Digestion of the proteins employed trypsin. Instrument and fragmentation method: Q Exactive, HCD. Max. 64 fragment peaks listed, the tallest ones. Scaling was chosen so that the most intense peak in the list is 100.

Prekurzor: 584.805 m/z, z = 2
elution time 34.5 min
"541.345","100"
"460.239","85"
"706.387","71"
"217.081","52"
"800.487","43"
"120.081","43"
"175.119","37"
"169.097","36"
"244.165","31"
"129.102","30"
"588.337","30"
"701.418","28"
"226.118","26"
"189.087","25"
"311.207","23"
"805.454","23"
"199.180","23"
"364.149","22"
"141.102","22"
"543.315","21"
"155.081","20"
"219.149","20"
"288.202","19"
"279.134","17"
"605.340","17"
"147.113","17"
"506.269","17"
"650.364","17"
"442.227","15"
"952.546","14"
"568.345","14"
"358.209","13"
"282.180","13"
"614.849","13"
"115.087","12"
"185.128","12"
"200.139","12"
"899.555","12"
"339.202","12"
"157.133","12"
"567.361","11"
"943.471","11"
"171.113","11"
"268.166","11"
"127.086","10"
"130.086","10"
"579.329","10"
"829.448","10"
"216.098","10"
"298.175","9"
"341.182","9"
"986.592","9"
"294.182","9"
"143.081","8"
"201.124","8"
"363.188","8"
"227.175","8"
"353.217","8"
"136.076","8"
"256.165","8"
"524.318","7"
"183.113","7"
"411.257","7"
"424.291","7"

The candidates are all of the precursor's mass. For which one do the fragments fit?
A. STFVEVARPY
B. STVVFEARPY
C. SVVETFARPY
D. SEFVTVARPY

Best fit: D

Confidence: 99%
Fragment annotation: 279.134 = y2 +PY; 506.269 = y4 +AR; 605.340 = y5 +V; 706.387 = y6 +T; 805.454 = y7 +V; 217.081 = b2 +SE; 364.149 = b3 +F; 189.087 = a2; 120.081 = imm. F; 136.076 = imm. Y